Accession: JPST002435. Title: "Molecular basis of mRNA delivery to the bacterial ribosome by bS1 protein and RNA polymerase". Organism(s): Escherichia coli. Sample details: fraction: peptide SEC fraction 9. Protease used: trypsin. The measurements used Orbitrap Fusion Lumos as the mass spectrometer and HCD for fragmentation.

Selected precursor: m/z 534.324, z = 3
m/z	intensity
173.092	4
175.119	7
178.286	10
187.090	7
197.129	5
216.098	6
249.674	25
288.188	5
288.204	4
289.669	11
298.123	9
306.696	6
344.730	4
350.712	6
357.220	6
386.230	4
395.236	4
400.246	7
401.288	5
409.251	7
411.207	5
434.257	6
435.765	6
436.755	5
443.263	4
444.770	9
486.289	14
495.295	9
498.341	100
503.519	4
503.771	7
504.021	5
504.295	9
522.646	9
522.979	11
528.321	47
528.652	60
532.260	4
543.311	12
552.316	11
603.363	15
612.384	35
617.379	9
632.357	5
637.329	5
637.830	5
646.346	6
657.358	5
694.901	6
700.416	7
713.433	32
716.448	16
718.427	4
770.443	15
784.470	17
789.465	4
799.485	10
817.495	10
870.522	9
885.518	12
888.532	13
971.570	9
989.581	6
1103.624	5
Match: VPVHAVLTATNPLIR
Match probability: 99%
Elemental formula: C73H125N21O19
Matched intensity: 77%
Cleavages seen: 11 of 14
Measured neutral mass: 1599.950 Da
Stretches of unproven order: V1-P2, V3-A5
Fragment assignments:
173.092,int. TA
175.119,y1
197.129,b2
216.098,int. TN
249.674,y4++
288.204,y2
306.696,y5++
357.220,y6++
400.246,b8-H2O++
401.288,y3
409.251,b8++
434.257,y8-H2O++
435.765,b9-H2O++
443.263,y8++
444.770,b9++
486.289,b5-H2O
495.295,b10++
498.341,y4
504.295,b5
528.321,p-H2O+++
528.652,p-NH3+++
543.311,b11-H2O++
552.316,b11++
603.363,b6
612.384,y5
617.379,int. PVHAVL
713.433,y6
716.448,b7
784.470,y7
799.485,b8-H2O
817.495,b8
870.522,b9-H2O
885.518,y8
888.532,b9
971.570,b10-H2O
989.581,b10
1103.624,b11